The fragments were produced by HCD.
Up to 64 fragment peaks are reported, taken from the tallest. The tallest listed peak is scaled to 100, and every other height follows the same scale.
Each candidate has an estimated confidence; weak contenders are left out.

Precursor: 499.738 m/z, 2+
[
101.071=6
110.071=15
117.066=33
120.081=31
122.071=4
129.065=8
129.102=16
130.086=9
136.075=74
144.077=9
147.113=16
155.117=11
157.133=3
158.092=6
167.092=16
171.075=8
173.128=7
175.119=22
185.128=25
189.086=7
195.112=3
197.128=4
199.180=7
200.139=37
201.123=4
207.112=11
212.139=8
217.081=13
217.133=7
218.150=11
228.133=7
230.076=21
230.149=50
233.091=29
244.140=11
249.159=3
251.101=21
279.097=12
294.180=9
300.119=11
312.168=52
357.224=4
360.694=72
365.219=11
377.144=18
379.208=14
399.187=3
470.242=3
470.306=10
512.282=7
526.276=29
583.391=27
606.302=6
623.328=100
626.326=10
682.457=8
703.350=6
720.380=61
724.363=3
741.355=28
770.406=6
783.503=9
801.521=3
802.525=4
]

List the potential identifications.
YDPPFGFR
Match confidence: 0.98

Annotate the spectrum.
imm(F) 120.081 | imm(Y) 136.075 | y1-NH3 158.092 | y1 175.119 | int(PP) 195.112 | a2 251.101 | b2 279.097 | y5²⁺ 312.168 | y6²⁺ 360.694 | y3 379.208 | y4 526.276 | y5-NH3 606.302 | y5 623.328 | y6-NH3 703.350 | y6 720.380

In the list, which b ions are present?
b2.